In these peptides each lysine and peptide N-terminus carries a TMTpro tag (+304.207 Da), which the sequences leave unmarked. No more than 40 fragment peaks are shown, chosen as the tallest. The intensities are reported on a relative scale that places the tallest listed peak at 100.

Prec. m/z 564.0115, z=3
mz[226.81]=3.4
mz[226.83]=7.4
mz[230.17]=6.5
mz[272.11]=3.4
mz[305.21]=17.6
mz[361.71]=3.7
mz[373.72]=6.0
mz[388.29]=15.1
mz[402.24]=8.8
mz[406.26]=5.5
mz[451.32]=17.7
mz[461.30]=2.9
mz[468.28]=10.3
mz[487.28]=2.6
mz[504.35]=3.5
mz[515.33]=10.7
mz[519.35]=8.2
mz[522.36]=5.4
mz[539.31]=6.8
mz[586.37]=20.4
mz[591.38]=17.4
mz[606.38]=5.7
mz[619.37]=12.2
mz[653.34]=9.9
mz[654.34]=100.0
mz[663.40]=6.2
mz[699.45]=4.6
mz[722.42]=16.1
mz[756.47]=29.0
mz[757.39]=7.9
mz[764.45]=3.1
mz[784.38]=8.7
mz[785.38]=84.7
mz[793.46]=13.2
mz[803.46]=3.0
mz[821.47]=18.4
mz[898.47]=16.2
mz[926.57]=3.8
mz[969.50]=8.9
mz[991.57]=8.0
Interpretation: TISGTGLGLAIVQR (very strong)
Mods: only the fixed ones | Molecular formula: C68[13C]7H133N19[15N]2O22 | Share of listed intensity explained: 27% | Bonds covered: 10 of 13 | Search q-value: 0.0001 | Stretches of unproven order: I11-R14
Peak identities:
* 305.21 = whole tag
* 406.26 = b1
* 515.33 = y4
* 519.35 = b2
* 586.37 = y5
* 606.38 = b3
* 663.40 = b4
* 699.45 = y6
* 756.47 = y7
* 764.45 = b5
* 803.46 = b6-H2O
* 821.47 = b6
* 926.57 = y9
* 991.57 = b8

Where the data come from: enzyme=trypsin. Acquired on Orbitrap Fusion Lumos.